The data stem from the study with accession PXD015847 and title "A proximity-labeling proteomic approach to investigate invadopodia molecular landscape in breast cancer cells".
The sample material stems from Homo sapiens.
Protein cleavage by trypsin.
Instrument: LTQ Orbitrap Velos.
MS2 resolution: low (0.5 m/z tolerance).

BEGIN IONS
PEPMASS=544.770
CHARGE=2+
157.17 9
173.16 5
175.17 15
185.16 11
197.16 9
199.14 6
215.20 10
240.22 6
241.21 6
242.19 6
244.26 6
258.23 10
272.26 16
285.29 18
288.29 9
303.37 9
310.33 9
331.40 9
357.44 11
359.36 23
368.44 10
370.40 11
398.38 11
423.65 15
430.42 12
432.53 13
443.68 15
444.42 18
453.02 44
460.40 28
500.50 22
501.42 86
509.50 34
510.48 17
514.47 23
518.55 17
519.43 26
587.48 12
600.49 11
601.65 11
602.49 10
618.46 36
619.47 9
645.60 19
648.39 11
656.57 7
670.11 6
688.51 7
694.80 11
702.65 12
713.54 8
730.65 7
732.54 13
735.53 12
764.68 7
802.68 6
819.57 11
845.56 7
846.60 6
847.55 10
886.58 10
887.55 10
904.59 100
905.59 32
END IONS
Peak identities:
904.59 → y9
453.02 → y9++
618.46 → y6
509.50 → y10++
905.59 → y9 iso1
460.40 → y4
359.36 → y3
272.26 → y2
175.17 → y1
732.54 → y7
185.16 → b2
357.44 → b4
600.49 → y6-H2O
887.55 → y9-NH3
847.55 → y8
886.58 → y9-H2O or a10
619.47 → y6 iso1
157.17 → y1-H2O or a2
730.65 → b8
242.19 → b3
Peptide call: AIGN[Deamidated]NSATSPR (confidence 0.90); AIGNN[Deamidated]SATSPR (confidence 0.05)
Modifications: deamidation on N4 | Matched intensity: 43% | Bond coverage: 9 of 10 | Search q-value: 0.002 | Order not fixed by the main ion series: S6-A7